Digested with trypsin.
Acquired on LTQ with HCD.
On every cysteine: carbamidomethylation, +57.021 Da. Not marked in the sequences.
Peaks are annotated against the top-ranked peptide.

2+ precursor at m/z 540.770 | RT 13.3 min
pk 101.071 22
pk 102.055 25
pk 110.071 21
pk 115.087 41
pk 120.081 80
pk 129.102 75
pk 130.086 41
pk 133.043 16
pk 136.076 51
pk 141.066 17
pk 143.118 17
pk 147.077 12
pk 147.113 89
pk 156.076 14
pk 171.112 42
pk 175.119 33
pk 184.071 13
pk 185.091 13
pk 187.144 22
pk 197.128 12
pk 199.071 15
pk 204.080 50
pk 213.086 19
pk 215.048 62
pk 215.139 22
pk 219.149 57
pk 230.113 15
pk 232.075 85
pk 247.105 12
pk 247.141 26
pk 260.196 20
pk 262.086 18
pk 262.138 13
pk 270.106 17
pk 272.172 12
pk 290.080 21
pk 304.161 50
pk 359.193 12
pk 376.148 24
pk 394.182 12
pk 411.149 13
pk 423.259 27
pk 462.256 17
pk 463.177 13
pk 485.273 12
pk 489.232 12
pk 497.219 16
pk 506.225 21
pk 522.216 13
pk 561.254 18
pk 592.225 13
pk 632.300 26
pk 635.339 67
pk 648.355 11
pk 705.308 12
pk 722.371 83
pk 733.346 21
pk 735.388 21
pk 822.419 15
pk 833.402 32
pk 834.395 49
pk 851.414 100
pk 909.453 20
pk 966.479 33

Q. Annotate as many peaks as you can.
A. {"y1": 175.119, "y2": 304.161, "y6": 632.300, "y7": 733.346, "y8": 834.395, "b2": 247.141, "a2": 219.149, "imm E": 102.055, "imm F": 120.081}

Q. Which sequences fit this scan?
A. VFTTAAADER
Certainty: 0.99
Probable co-eluting peptide: LGSSSSVSLDK, charge 2, m/z 540.28; its peaks: y1 147.113, b2 171.112, y2 262.138, y4 462.256, y6 648.355, y7 735.388, y8 822.419, y9 909.453, y10 966.479